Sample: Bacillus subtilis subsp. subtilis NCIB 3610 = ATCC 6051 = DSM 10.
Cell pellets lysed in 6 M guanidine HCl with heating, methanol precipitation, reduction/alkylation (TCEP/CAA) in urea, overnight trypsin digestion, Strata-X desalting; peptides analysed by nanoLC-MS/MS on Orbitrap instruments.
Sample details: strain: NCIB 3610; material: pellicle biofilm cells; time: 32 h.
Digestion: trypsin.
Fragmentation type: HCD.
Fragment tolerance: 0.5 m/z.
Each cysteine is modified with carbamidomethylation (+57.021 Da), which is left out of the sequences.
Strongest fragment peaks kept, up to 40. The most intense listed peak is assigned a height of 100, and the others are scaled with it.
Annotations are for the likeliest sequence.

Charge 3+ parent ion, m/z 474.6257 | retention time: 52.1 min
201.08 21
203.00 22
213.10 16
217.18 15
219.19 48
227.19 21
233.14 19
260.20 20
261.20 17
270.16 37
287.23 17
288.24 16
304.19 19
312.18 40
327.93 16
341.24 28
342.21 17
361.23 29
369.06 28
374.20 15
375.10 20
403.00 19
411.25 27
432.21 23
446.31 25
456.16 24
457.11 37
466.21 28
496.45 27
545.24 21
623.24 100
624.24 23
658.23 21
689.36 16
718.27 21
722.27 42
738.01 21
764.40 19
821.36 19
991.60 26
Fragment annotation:
* 623.24 = y5+
* 722.27 = y6+
* 821.36 = y7+
* 411.25 = y7++
* 991.60 = y9+
* 496.45 = y9++
* 304.19 = a3+
* 312.18 = y8+++ or y5++
Assignment: IAFVGLVVPHITR, probability 90%
Theoretical neutral mass: 1420.8555 Da
Error: -0.1 ppm
Intensity explained: 29%
Bonds covered: 4 of 12
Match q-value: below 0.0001
Protein match: Iron-uptake system permease protein FeuB (feuB, P40410)
Taxon: Bacillus subtilis